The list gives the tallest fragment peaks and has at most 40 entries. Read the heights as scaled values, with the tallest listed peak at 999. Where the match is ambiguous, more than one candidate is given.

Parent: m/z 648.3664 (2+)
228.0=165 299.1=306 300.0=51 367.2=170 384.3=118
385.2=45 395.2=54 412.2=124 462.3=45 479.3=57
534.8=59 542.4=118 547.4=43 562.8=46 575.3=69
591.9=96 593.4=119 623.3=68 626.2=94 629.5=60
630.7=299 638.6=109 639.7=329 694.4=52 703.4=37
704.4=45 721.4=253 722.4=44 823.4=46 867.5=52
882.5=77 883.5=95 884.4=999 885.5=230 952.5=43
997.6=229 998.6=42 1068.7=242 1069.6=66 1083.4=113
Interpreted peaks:
479.3	y4
593.4	y5
721.4	y6
884.4	y7
997.6	y8
1068.7	y9
534.8	y9²⁺
591.9	y10²⁺
228.0	b2
299.1	b3
412.2	b4
462.3	y4-NH3
704.4	y6-NH3
867.5	y7-NH3
395.2	b4-NH3
384.3	a4
639.7	precursor-H2O²⁺
722.4	y6 13C
885.5	y7 13C
998.6	y8 13C
1069.6	y9 13C
Shortlist:
* LNAIYQNNLTK(+4): 99%
Monoisotopic mass: 1294.7183 Da | Precursor mass error: -0.0 ppm | Explained intensity: 69% | Protein: Glutathione reductase, mitochondrial (GSR, P00390) | Position in protein: 154-164 | Protein's organism: Homo sapiens | Measured neutral mass: 1294.718 Da | Order taken from the database: N8-K11

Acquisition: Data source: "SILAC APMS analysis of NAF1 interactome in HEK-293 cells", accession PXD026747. The sample was sourced from Homo sapiens. Recorded for this sample: strain: Flp-In T-REx 293; material: cells; time: 3 h induction. Proteins were subjected to digestion with trypsin. MS used: LTQ Orbitrap Elite. Fragment m/z values are accurate only to about 0.5.